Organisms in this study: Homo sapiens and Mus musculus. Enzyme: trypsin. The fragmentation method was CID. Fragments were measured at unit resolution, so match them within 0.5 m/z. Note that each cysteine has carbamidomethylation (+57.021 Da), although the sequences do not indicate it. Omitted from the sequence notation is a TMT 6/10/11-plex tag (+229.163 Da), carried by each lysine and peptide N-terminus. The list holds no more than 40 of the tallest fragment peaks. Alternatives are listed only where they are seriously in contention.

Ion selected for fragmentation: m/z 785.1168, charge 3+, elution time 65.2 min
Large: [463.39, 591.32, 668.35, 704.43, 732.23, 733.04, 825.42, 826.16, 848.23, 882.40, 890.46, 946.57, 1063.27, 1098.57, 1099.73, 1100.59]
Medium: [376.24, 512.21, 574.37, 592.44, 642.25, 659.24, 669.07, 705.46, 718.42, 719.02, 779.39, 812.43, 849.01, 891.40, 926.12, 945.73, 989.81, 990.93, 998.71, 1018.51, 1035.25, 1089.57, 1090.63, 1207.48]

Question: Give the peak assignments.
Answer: 704.43 y4 | 825.42 b13++ | 591.32 y3 | 882.40 b14++ | 463.39 y2 | 732.23 b12++ | 890.46 y5 | 668.35 b11++ | 848.23 y13++ | 659.24 b4 | 891.40 y5 13C | 592.44 y3 13C | 926.12 y14++ | 989.81 b16++ | 512.21 b8++ | 376.24 y1 | 705.46 y4 13C | 1018.51 y6 | 779.39 parent-H2O+++ | 642.25 b4-NH3

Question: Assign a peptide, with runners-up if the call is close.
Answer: GSERPPIGIAQQWIQSK
Match confidence: 0.99

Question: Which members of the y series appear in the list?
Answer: y1, y2, y3, y4, y5, y6, y13 and y14.